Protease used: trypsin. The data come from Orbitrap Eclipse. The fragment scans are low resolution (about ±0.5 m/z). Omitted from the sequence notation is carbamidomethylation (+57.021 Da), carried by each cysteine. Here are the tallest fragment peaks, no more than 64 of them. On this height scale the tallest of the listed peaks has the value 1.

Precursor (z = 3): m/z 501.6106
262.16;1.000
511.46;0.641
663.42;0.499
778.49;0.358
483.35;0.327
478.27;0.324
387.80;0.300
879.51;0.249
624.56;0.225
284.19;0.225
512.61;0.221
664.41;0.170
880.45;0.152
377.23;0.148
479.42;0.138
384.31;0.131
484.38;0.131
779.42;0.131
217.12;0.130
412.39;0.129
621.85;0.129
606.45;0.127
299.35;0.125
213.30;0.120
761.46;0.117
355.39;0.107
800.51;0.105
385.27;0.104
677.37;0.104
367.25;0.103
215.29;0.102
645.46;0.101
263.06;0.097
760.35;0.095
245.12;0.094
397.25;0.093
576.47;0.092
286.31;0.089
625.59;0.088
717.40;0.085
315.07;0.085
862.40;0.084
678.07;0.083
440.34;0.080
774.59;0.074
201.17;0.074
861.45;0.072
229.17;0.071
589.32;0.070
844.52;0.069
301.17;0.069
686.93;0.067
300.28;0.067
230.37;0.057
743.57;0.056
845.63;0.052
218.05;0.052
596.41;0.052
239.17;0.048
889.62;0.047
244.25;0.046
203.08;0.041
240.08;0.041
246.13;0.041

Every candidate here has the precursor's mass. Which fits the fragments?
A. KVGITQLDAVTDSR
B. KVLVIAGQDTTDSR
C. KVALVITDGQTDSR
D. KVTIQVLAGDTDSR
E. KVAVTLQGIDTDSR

Candidate C. Matched b and y ions stand at 5 for A, 8 for B, 13 for C, 5 for D and 6 for E.

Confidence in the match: 99%
Ions assigned: {"y2-H2O": 244.25, "y2": 262.16, "b3": 299.35, "y3": 377.23, "b4": 412.39, "y8^2 or b9-H2O^2": 440.34, "y4": 478.27, "y4 M+1": 479.42, "b5": 511.46, "b5 M+1": 512.61, "y5-NH3": 589.32, "y5": 606.45, "b6": 624.56, "b6 M+1": 625.59, "y6": 663.42, "y6 M+1": 664.41, "y7-NH3": 761.46, "y7": 778.49, "y7 M+1": 779.42, "y8-H2O": 861.45, "y8": 879.51, "y8 M+1": 880.45}